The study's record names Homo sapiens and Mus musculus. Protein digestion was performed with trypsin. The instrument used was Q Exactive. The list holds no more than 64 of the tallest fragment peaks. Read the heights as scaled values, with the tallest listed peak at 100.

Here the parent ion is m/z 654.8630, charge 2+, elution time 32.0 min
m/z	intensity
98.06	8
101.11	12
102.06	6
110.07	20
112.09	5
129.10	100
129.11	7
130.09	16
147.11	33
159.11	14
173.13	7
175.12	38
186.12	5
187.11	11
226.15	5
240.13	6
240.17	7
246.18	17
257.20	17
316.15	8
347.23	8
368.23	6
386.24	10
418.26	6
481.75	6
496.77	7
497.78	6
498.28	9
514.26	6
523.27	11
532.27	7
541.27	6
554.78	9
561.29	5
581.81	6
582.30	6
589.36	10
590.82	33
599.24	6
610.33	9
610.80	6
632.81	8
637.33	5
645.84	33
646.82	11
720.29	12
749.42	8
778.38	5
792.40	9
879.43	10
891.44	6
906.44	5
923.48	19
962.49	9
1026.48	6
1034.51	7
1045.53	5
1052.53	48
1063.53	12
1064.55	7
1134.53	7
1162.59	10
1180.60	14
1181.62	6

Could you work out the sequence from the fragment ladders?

The precursor is at m/z 654.8630, its charge is 2+, and its neutral mass is 1307.711 Da.

y series, C-terminal residue first, counted from water plus a proton (19.018):
y1 147.11: +128.09 = K
y2 246.18: +99.07 = V
y3 347.23: +101.05 = T
y4 418.26: +71.03 = A
y(n) 749.42: +331.16 = a gap that this step does not resolve
y(n) 923.48: +174.06 = a gap consistent with A + C, or S + S
y(n) 1052.53: +129.05 = E
MH+ exceeds the last y ion by 256.19, corresponding to maybe K + K

b fragments, read from the N-terminus, starting with one proton (1.007):
b2 257.20: +256.19 = maybe K + K
b3 386.24: +129.04 = E
b(n) 778.38: +392.14 = a gap that this step does not resolve
b(n) 962.49: +184.11 = a gap consistent with A + L/I
b(n) 1063.53: +101.04 = T
b(n) 1162.59: +99.06 = V
Delta (MH+ - H2O - last b): 128.12 = K

Joining the ladders at b 778.38 and y 749.42: 218.07 = a gap consistent with A + M(+15.99), or M + S
Joining the ladders at b 778.38 and y 418.26: 113.09 = L/I

The steps fix <gap 256.19>E<gap 174.06><gap 218.07>LATVK, where a mass stands for residues that they leave open. Leu and Ile weigh the same, so both are written L.

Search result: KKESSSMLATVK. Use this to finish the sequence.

KK accounts for the 256.19 gap (calc. 256.190).
SS accounts for the 174.06 gap (calc. 174.064).
SM accounts for the 218.07 gap (calc. 218.073).
Total: 1307.712 Da calculated, 1307.711 Da from the precursor.

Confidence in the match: 99%
What each peak is: a1 at 101.11, imm(E) at 102.06, y1-H2O at 129.10, y1-NH3 at 130.09, y1 at 147.11, b2-NH3 at 240.17, y2 at 246.18, b2 at 257.20, y3 at 347.23, b3-H2O at 368.23, b3 at 386.24, y4 at 418.26, b9^2 at 481.75, b10-H2O^2 at 523.27, b10^2 at 532.27, b11^2 at 581.81, y11-NH3^2 at 582.30, y11^2 at 590.82, y7 at 749.42, b7 at 778.38, y9-NH3 at 906.44, y9 at 923.48, b9 at 962.49, y10-H2O at 1034.51, b10-H2O at 1045.53, y10 at 1052.53, b10 at 1063.53, b11 at 1162.59, y11 at 1180.60